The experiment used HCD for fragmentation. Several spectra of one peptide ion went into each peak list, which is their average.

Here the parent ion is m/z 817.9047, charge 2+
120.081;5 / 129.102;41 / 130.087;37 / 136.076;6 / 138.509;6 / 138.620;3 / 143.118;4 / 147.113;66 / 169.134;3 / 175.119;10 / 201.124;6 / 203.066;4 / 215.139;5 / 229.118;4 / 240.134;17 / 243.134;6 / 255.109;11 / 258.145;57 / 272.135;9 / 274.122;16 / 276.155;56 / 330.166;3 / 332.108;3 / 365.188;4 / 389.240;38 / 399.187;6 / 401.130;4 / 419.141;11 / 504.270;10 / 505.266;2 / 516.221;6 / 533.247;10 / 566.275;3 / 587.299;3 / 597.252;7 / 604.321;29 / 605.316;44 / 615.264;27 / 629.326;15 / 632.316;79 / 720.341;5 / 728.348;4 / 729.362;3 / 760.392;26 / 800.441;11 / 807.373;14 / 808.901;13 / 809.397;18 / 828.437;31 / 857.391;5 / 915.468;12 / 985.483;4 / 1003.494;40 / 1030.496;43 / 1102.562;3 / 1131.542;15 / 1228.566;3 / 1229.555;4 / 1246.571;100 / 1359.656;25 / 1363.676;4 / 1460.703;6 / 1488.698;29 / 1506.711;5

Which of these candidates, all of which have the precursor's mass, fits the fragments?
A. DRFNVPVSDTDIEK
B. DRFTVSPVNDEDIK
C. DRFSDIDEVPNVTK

A, DRFNVPVSDTDIEK. Ion matches (b and y): 23 for A, 8 for B and 5 for C.

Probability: 99%
Fragment matches: imm. F (120.081) | y1-H2O+ (129.102) | y1-NH3+ (130.087) | y1+ (147.113) | internal-DI-CO (201.124) | internal-SD (203.066) | internal-IE-CO (215.139) | internal-DI (229.118) | internal-IE (243.134) | b2-NH3+ (255.109) | y2-H2O+ (258.145) | b2+ (272.135) | y2+ (276.155) | internal-TDI (330.166) | internal-DTD (332.108) | y3+ (389.240) | internal-PVSD (399.187) | internal-SDTD (419.141) | y4+ (504.270) | y4+ iso1 (505.266) | b4-NH3+ (516.221) | b4+ (533.247) | b10++ (566.275) | y5-H2O+ (587.299) | a5+ (604.321) | y5+ (605.316) | internal-PVSDTD (615.264) | b5+ (632.316) | y6+ (720.341) | b6+ (729.362) | y13++ (760.392) | a7+ (800.441) | y7+ (807.373) | parent-H2O++ (808.901) | parent-NH3++ (809.397) | b7+ (828.437) | b8+ (915.468) | y9-H2O+ (985.483) | y9+ (1003.494) | b9+ (1030.496) | y10+ (1102.562) | b10+ (1131.542) | b11-H2O+ (1228.566) | b11-NH3+ (1229.555) | b11+ (1246.571) | b12+ (1359.656) | y12+ (1363.676) | a13+ (1460.703) | b13+ (1488.698)